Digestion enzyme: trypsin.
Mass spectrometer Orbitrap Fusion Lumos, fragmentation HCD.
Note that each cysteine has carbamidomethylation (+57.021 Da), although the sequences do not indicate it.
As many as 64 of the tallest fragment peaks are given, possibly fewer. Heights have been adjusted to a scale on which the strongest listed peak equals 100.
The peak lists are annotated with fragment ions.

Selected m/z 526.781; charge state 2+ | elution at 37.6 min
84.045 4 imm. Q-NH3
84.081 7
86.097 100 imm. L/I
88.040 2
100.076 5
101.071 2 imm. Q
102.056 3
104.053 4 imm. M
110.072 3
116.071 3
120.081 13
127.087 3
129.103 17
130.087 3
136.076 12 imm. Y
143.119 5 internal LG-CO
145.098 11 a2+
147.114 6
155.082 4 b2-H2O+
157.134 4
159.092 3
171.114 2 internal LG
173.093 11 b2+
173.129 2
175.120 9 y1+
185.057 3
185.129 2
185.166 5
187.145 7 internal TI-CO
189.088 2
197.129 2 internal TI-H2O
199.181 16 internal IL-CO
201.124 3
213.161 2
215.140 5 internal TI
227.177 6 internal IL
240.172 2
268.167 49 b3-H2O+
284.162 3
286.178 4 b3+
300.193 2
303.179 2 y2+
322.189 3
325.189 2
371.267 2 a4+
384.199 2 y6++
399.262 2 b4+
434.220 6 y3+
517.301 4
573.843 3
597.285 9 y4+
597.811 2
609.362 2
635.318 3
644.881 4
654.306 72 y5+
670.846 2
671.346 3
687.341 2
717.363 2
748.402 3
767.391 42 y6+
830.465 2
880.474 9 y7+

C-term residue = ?
Arginine, R.

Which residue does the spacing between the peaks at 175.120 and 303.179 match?
Delta = 128.059; match: glutamine (Q) (residue mass 128.059).

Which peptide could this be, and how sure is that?
ATILGYMQR (99%)

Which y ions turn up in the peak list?
y1, y2, y3, y4, y5, y6 and y7.

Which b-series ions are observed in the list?
b2, b3 and b4.

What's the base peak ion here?
The peak at m/z 86.097 comes from imm. L/I, that is, the immonium ion of leucine or isoleucine.

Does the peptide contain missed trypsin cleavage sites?
None were missed.